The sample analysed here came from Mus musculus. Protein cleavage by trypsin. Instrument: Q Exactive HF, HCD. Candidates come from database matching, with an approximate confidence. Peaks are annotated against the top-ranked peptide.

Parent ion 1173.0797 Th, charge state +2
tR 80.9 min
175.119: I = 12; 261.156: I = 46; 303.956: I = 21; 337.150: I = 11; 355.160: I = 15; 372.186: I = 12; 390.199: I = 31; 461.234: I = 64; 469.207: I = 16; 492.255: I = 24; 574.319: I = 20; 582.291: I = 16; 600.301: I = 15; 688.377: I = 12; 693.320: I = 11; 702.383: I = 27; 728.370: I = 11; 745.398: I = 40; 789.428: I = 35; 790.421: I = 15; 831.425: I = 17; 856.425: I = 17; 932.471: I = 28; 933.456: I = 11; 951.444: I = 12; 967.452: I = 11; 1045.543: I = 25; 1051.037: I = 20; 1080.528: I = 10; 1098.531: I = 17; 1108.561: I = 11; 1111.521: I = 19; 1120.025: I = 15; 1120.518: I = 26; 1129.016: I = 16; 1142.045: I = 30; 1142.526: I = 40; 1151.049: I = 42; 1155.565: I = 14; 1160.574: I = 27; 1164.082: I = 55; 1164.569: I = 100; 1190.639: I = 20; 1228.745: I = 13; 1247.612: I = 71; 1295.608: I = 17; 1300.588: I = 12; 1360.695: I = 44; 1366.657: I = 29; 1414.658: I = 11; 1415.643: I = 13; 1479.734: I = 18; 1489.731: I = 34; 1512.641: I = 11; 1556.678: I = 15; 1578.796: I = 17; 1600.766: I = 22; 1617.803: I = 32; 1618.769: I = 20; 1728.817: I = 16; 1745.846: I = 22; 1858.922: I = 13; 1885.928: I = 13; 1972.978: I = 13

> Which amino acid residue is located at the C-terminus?
K, lysine.

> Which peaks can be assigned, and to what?
261.156 -> y3 | 390.199 -> y4 | 461.234 -> y5 | 574.319 -> y6 | 702.383 -> y7 | 831.425 -> y8 | 932.471 -> y9 | 1045.543 -> y10 | 1160.574 -> y11 | 1247.612 -> y12 | 1360.695 -> y13 | 1489.731 -> y14 | 1617.803 -> y15 | 1745.846 -> y16 | 1858.922 -> y17 | 1972.978 -> y18 | 1051.037 -> y19++ | 1108.561 -> y20++ | 600.301 -> b5 | 728.370 -> b6 | 856.425 -> b7 | 1098.531 -> b9 | 1300.588 -> b11 | 372.186 -> y4-H2O | 1600.766 -> y15-NH3 | 1728.817 -> y16-NH3 | 355.160 -> b3-H2O | 469.207 -> b4-H2O | 582.291 -> b5-H2O | 967.452 -> b8-H2O | 1080.528 -> b9-H2O | 1164.082 -> precursor-H2O++ | 1164.569 -> precursor-NH3++

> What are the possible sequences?
1) EN[Deamidated]KNLQQEISDLTEQIAEGGK - highly likely

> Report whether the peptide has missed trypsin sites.
Missed sites: 1, after K3.